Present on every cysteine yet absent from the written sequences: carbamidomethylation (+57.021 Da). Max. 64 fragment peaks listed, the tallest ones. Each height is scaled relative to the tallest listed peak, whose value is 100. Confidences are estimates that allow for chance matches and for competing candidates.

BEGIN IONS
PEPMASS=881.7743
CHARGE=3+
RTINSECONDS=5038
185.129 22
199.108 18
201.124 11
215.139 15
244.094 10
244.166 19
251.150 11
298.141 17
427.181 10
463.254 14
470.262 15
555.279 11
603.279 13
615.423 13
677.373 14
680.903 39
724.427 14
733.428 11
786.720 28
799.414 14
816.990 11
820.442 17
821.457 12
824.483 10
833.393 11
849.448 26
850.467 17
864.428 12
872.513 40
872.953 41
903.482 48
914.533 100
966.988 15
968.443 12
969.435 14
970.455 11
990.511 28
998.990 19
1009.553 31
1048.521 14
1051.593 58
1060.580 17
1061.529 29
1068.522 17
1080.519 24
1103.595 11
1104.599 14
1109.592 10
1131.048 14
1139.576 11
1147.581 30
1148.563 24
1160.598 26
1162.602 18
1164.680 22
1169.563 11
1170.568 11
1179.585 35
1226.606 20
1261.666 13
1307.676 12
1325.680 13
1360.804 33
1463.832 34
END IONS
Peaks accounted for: 733.428 y7, 820.442 y8 +S, 1068.522 y10 +TM(ox), 1139.576 y11 +A, 1226.606 y12 +S, 1325.680 y13 +V, 998.990 y19++, 1080.519 y20++ +Y, 1131.048 y21++ +T, 1179.585 y22++ +P, 786.720 y22+++, 185.129 b2 +LA, 603.279 b11++, 1162.602 y12-CH4SO, 1307.676 y13-H2O, 966.988 y19-CH4SO++, 1048.521 y20-CH4SO++, 1147.581 y22-CH4SO++, 1170.568 y22-H2O++, 1169.563 b23-H2O++
Best hit: LATPTYGDLNHLVSATM(ox)SGVTTSLR, carrying a sodium ion in place of a proton (+21.982 Da) at an undetermined site - highly likely, 90%
Organism: Homo sapiens

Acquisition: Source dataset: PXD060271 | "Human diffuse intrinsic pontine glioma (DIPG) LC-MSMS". Derived from Homo sapiens. The enzyme used for digestion was trypsin. Setup: Q Exactive HF, HCD.